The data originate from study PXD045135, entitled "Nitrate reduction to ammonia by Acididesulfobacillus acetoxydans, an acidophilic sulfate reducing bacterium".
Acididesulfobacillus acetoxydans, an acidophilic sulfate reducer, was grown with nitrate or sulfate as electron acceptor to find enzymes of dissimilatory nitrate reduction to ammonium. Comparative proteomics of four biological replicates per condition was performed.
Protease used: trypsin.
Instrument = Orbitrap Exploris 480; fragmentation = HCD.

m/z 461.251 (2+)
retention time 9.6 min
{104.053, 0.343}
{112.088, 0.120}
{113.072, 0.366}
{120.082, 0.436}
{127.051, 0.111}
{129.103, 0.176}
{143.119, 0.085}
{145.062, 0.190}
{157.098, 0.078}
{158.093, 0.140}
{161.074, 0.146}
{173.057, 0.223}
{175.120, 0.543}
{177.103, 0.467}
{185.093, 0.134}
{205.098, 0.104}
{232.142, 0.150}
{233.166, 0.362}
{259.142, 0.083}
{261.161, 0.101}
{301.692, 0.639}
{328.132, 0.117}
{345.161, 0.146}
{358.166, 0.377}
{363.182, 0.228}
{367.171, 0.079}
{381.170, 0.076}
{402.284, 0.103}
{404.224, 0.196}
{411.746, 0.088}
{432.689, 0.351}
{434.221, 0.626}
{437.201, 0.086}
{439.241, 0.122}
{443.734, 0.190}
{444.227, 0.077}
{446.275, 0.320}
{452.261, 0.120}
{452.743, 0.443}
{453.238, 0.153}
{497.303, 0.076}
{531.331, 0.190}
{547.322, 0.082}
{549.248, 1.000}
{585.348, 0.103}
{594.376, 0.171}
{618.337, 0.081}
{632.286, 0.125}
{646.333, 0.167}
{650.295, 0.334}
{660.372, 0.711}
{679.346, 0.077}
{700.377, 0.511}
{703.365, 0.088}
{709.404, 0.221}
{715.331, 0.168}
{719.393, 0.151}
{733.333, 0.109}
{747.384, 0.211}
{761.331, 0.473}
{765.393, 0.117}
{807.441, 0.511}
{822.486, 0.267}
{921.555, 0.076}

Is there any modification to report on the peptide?
Nope.

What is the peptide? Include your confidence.
GFDRGLTR
Estimated probability: 0.98

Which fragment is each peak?
mz,ion
112.088,immonium R-NH3
120.082,immonium F
158.093,y1-NH3
175.120,y1
177.103,a2
205.098,b2
259.142,y2-NH3
301.692,y5²⁺
446.275,y4
452.743,p-NH3²⁺
585.348,y5-NH3
618.337,a6
646.333,b6
700.377,y6-NH3
747.384,b7
Likely interfering peptide: DGDTAVIDYRKK/3 at m/z 460.91, with b2 173.057, y4 594.376, y5 709.404, y6 822.486, y7 921.555